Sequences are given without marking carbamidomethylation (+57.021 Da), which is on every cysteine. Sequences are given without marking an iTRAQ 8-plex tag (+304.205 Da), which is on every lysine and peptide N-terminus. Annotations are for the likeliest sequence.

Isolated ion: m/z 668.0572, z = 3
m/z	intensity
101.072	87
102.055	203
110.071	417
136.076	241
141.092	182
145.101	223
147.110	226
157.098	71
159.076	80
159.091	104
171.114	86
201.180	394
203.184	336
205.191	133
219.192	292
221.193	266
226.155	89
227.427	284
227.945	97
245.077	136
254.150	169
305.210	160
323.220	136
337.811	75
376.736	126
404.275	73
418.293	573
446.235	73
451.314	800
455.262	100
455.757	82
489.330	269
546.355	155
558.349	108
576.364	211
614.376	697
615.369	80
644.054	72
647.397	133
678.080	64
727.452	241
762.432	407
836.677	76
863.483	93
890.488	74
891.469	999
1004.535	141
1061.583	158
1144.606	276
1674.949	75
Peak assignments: 451.314 = y1; 614.376 = y2; 727.452 = y3; 418.293 = b1; 489.330 = b2; 576.364 = b3; 647.397 = b4; 762.432 = b5; 891.469 = b6; 1004.535 = b7; 1061.583 = b8; 558.349 = b3-H2O; 1144.606 = b9-H2O; 159.076 = internal AS; 102.055 = Imm-E; 136.076 = Imm-Y; 305.210 = whole tag
Call: LASADEIGTLIYK (0.99)
Modified residues: only the fixed ones
Elemental formula: C77[13C]14H152N20[15N]2O27
Theoretical neutral mass: 2001.1608 Da
Precursor mass error: -5.5 ppm
Intensity explained: 54%
Bonds covered: 11 of 12
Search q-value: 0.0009

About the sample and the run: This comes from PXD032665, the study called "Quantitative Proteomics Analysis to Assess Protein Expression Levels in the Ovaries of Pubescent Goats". Source species: Capra hircus. The peptides result from digestion with trypsin. Instrument of acquisition: Q Exactive HF.